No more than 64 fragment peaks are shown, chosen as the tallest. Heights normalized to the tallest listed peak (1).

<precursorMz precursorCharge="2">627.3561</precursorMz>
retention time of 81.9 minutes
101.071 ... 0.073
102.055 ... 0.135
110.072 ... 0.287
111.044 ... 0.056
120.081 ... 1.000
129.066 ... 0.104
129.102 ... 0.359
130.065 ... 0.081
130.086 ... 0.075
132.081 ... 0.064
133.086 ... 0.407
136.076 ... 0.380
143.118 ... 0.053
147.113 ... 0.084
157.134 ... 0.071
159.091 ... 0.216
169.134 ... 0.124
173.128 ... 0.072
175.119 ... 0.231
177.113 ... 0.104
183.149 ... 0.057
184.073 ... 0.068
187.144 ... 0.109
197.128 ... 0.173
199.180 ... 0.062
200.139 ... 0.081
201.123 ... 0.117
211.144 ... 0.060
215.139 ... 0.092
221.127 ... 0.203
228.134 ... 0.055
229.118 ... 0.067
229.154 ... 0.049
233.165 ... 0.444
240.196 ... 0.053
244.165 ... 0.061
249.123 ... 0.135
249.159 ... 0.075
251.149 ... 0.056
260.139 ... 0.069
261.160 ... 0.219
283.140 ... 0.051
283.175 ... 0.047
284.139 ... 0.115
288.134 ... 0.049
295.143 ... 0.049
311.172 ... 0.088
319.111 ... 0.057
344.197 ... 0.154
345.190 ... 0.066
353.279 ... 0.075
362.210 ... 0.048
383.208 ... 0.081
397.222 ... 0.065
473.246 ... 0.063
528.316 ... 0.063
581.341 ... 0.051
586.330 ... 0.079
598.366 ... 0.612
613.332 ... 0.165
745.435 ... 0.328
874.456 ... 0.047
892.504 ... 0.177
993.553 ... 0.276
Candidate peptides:
- FLTFFPVNIR - 0.99
PTMs: none
Calculated monoisotopic mass: 1252.6968 Da
Explained intensity: 40%
Backbone bonds with an ion: 5 of 9
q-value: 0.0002
Cleavage: one end was not made by the enzyme
Order taken from the database: F1-L2, P6-I9
Peak identities:
101.071 ... 0.073 (?)
102.055 ... 0.135 (?)
110.072 ... 0.287 (?)
111.044 ... 0.056 (?)
120.081 ... 1.000 (immonium F)
129.066 ... 0.104 (?)
129.102 ... 0.359 (?)
130.065 ... 0.081 (?)
130.086 ... 0.075 (?)
132.081 ... 0.064 (?)
133.086 ... 0.407 (?)
136.076 ... 0.380 (?)
143.118 ... 0.053 (?)
147.113 ... 0.084 (?)
157.134 ... 0.071 (?)
159.091 ... 0.216 (?)
169.134 ... 0.124 (?)
173.128 ... 0.072 (?)
175.119 ... 0.231 (y1)
177.113 ... 0.104 (?)
183.149 ... 0.057 (?)
184.073 ... 0.068 (?)
187.144 ... 0.109 (?)
197.128 ... 0.173 (?)
199.180 ... 0.062 (?)
200.139 ... 0.081 (?)
201.123 ... 0.117 (?)
211.144 ... 0.060 (?)
215.139 ... 0.092 (?)
221.127 ... 0.203 (?)
228.134 ... 0.055 (?)
229.118 ... 0.067 (?)
229.154 ... 0.049 (?)
233.165 ... 0.444 (a2)
240.196 ... 0.053 (?)
244.165 ... 0.061 (?)
249.123 ... 0.135 (?)
249.159 ... 0.075 (?)
251.149 ... 0.056 (?)
260.139 ... 0.069 (?)
261.160 ... 0.219 (b2)
283.140 ... 0.051 (?)
283.175 ... 0.047 (?)
284.139 ... 0.115 (?)
288.134 ... 0.049 (?)
295.143 ... 0.049 (?)
311.172 ... 0.088 (internal PVN)
319.111 ... 0.057 (?)
344.197 ... 0.154 (b3-H2O)
345.190 ... 0.066 (?)
353.279 ... 0.075 (?)
362.210 ... 0.048 (b3)
383.208 ... 0.081 (?)
397.222 ... 0.065 (?)
473.246 ... 0.063 (?)
528.316 ... 0.063 (?)
581.341 ... 0.051 (y5-NH3)
586.330 ... 0.079 (?)
598.366 ... 0.612 (y5)
613.332 ... 0.165 (?)
745.435 ... 0.328 (y6)
874.456 ... 0.047 (?)
892.504 ... 0.177 (y7)
993.553 ... 0.276 (y8)

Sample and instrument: The sample was sourced from Drosophila melanogaster. The digestion used trypsin. Fragmentation by HCD; spectra measured on Q Exactive.